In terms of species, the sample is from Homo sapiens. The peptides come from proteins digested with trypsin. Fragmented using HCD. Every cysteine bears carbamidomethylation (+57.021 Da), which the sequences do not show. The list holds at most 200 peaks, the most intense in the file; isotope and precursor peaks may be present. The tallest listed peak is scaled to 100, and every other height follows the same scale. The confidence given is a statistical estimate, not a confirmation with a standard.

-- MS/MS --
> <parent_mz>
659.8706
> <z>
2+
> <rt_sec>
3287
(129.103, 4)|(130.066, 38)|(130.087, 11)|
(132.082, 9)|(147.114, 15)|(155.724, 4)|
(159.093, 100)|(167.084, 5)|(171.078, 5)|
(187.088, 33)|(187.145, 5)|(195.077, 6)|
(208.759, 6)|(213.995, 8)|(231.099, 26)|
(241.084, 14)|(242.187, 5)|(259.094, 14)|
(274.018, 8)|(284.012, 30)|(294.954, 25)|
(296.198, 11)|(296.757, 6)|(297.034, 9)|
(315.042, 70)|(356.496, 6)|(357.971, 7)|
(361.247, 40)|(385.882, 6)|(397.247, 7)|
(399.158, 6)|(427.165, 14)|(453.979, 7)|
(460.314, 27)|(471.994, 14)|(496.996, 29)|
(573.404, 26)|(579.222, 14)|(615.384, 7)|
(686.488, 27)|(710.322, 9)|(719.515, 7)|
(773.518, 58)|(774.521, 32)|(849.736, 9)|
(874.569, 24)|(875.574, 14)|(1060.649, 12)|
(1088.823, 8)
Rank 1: EEWTSLLVTIK
Est. probability: 99%
Lower-ranked matches: nothing close
PTMs: none; Molecular formula: C61H99N13O19; Calculated mass: 1317.7180 Da; Precursor error: +6.5 ppm; Intensity explained: 53%; Bond coverage: 8 of 10; Observed mass: 1317.727 Da; Residues the ladder does not order: T9-I10
Interpreted peaks: 129.10 = y1-H2O | 130.09 = y1-NH3 | 147.11 = y1 | 159.09 = immonium W | 231.10 = a2 | 241.08 = b2-H2O | 242.19 = y2-H2O | 259.09 = b2 | 361.25 = y3 | 427.17 = b3-H2O | 460.31 = y4 | 573.40 = y5 | 686.49 = y6 | 773.52 = y7 | 774.52 = y7 isotope | 874.57 = y8 | 875.57 = y8 isotope | 1060.65 = y9